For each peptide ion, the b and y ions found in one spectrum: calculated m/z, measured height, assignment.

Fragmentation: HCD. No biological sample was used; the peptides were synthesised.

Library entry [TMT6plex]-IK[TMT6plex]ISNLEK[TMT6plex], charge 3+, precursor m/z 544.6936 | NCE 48
343.254	869	b1
350.760	619	b2^2
376.276	999	y1
407.302	190	b3^2
450.818	290	b4^2
505.318	460	y2
507.839	490	b5^2
564.381	50	b6^2
618.402	210	y3
628.903	30	b7^2
645.413	70	y7^2
700.512	160	b2
732.445	130	y4
819.477	280	y5
900.628	30	b4
932.561	100	y6
1014.671	90	b5

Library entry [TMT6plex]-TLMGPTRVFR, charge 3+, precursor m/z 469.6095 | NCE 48
175.119	639	y1
289.182	10	y4^2
322.187	180	y2
331.218	999	b1
388.232	30	y6^2
416.743	50	y7^2
421.256	180	y3
444.302	859	b2
482.263	50	y8^2
493.786	30	b7^2
538.805	30	y9^2
575.342	220	b3
632.364	210	b4
729.417	10	b5
832.479	20	y7

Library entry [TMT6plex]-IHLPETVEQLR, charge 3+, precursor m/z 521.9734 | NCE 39
175.119	100	y1
240.660	130	b2^2
288.203	30	y2
297.202	40	b3^2
343.254	390	b1
345.729	20	b4^2
410.250	30	b5^2
416.262	90	y3
480.313	999	b2
486.261	80	y8^2
545.304	170	y4
593.397	280	b3
644.373	130	y5
745.420	390	y6
819.493	10	b5
874.463	230	y7
971.516	250	y8

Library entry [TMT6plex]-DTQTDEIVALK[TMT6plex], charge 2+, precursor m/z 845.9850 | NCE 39
345.197	729	b1
376.276	999	y1
446.245	300	b2
489.360	609	y2
560.397	819	y3
574.303	350	b3
659.465	460	y4
675.351	150	b4
772.549	180	y5
790.378	849	b5
901.592	260	y6
919.421	989	b6
1016.619	90	y7
1032.505	599	b7
1117.667	100	y8
1131.573	420	b8
1202.610	320	b9
1245.725	40	y9
1315.694	80	b10
1346.773	80	y10

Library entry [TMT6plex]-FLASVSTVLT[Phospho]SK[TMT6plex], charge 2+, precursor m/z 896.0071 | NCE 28
376.276	380	y1
377.239	290	b1
463.308	999	y2
490.323	320	b2
561.360	360	b3
648.392	230	b4
747.460	380	b5
757.406	80	y4
834.492	210	b6
935.540	100	b7
957.522	80	y6
1034.608	210	b8
1044.554	160	y7
1147.692	200	b9
1301.692	100	y10

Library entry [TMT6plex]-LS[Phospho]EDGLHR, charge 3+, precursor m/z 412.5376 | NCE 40
156.593	430	y2^2
175.119	889	y1
213.135	80	y3^2
241.645	160	y4^2
312.178	999	y2
343.254	270	b1
425.262	190	y3
482.283	340	y4
597.310	90	y5

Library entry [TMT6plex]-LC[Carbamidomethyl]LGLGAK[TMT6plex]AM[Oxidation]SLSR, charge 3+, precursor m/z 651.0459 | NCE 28
175.119	709	y1
262.151	70	y2
343.254	769	b1
375.235	120	y3
462.267	70	y4
503.285	190	b2
519.302	160	y7^2
554.821	100	y8^2
583.332	280	y9^2
616.369	430	b3
636.399	999	b8^2
639.874	120	y10^2
668.384	410	y11^2
671.918	390	b9^2
673.390	240	b4
680.340	100	y6
724.926	230	y12^2
745.435	260	b10^2
786.474	150	b5
788.951	180	b11^2
804.942	390	y13^2
845.493	230	b12^2
889.009	390	b13^2

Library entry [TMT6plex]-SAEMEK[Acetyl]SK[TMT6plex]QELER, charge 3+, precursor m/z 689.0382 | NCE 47
175.119	999	y1
304.162	110	y2
317.202	420	b1
388.239	330	b2
417.246	250	y3
517.282	749	b3
546.288	90	y4
644.875	30	y8^2
648.322	230	b4
674.347	60	y5
696.384	30	b8^2
760.413	30	b9^2
777.365	230	b5
947.471	110	b6
1034.503	40	b7
1118.637	30	y7
1417.785	20	y9

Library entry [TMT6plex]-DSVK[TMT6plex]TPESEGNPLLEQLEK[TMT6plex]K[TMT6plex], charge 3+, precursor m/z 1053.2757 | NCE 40
345.197	480	b1
367.270	90	y2^2
376.276	519	y1
432.229	320	b2
444.781	130	b4^2
488.334	30	y4^2
495.305	180	b5^2
531.298	240	b3
552.363	100	y5^2
608.353	250	b7^2
616.884	60	y6^2
651.869	100	b8^2
673.426	100	y7^2
716.390	220	b9^2
729.968	30	y8^2
733.534	290	y2
744.901	240	b10^2
778.495	180	y9^2
801.922	999	b11^2
850.449	180	b12^2
862.576	210	y3
888.555	310	b4
906.991	110	b13^2
928.548	40	y12^2
975.660	120	y4
989.603	170	b5
1103.719	120	y5
1215.698	50	b7
1232.761	160	y6
1345.846	90	y7
1488.795	30	b10
1555.982	70	y9
1602.838	90	b11

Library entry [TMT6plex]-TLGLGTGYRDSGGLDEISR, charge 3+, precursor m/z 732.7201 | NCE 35
175.119	460	y1
262.151	90	y2
331.218	190	b1
375.235	210	y3
444.302	130	b2
501.323	180	b3
504.278	549	y4
574.835	90	b9^2
614.407	190	b4
619.305	100	y5
632.348	270	b10^2
671.429	130	b5
704.375	90	b12^2
772.477	120	b6
789.410	180	y7
791.876	70	y15^2
829.498	200	b7
846.432	270	y8
846.941	999	b15^2
848.418	50	y16^2
876.929	190	y17^2
911.463	659	b16^2
933.464	480	y9
968.005	140	b17^2
992.561	70	b8
1011.521	200	b18^2
1048.491	260	y10

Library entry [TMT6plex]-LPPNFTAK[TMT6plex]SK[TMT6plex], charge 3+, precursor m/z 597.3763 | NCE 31
343.254	400	b1
376.276	20	y1
410.786	10	y3^2
440.307	10	b2
446.305	30	y4^2
463.308	30	y2
496.829	20	y5^2
570.363	20	y6^2
627.385	20	y7^2
651.403	20	b4
664.411	30	b8^2
675.911	100	y8^2
707.927	10	b9^2
724.437	999	y9^2
820.566	10	y3
891.603	10	y4